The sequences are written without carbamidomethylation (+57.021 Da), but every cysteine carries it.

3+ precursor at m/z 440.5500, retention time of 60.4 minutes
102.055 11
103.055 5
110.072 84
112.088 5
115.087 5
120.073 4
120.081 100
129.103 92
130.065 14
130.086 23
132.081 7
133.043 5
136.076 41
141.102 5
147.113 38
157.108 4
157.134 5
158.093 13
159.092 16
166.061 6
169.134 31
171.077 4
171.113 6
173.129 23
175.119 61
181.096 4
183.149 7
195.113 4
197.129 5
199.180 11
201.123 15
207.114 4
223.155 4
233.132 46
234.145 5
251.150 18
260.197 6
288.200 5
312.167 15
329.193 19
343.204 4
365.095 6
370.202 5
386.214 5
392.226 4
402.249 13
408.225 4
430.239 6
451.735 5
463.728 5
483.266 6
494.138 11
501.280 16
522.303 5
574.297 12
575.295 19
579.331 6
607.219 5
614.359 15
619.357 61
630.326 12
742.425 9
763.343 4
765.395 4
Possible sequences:
1. M[Oxidation]GCEIVIATPGR (prob. 90%)
PTMs: oxidation on M1 | Formula: C54H94N16O18S2 | Calculated mass: 1318.6373 Da | Precursor error: -6.9 ppm | Matched intensity: 20% | Backbone bonds with an ion: 8 of 11 | Taxon: Homo sapiens | Observed mass: 1318.628 Da | Order taken from the database: M1-C3, P10-G11
Peak identities:
102.055	Imm-E
112.088	Imm-R-NH3
133.043	Imm-C(cam)
157.108	y1-H2O+
158.093	y1-NH3+
175.119	y1+
207.114	y4-NH3++
312.167	y3-NH3+
329.193	y3+
365.095	b3+
430.239	y4+
483.266	y5-H2O+
494.138	b4+
501.280	y5+
607.219	b5+
614.359	y6+

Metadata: The sample was obtained from Homo sapiens. Recorded for this sample: material: primary fibroblasts; treatment: untreated control; extract: nuclear protein fraction; method: LC-MS/MS Q Exactive, data-dependent, label-free. The protein sample was treated with trypsin for digestion. Dissociation method: HCD.